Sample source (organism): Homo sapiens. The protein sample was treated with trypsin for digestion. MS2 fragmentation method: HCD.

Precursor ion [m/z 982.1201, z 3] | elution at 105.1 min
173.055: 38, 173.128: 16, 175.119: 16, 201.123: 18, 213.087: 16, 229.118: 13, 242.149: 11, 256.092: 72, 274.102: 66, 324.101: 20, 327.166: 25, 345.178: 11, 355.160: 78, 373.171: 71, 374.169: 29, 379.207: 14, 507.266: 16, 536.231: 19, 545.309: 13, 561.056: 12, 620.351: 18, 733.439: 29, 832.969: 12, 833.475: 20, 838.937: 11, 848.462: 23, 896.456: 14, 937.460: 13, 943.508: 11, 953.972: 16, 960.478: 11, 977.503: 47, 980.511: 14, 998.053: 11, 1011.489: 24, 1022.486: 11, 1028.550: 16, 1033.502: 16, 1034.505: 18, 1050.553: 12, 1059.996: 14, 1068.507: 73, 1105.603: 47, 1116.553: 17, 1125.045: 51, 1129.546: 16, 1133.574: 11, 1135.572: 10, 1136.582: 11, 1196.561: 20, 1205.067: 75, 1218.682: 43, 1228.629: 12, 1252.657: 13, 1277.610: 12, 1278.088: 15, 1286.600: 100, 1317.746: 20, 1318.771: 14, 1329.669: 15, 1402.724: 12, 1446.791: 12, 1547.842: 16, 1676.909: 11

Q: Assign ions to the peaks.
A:
175.12	y1
379.21	y3
507.27	y4
620.35	y5
733.44	y6
848.46	y7
977.50	y8
1105.60	y9
1218.68	y10
1317.75	y11
1446.79	y12
1547.84	y13
838.94	y14++
896.46	y15++
953.97	y16++
1011.49	y17++
1068.51	y18++
1125.05	y19++
1205.07	y20++
1286.60	y21++
173.06	b1
274.10	b2
373.17	b3
536.23	b4
960.48	y8-NH3
1060.00	y18-NH3++
1196.56	y20-NH3++
1278.09	y21-NH3++
256.09	b2-H2O
355.16	b3-H2O
345.18	a3
173.13	internal TV-CO
201.12	internal TV
229.12	internal EV
242.15	internal IQ
324.10	internal YC(cam)

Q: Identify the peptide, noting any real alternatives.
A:
1) (carb)-ETVYC(cam)LNDDDETEVLKEDIIQGFR [99%]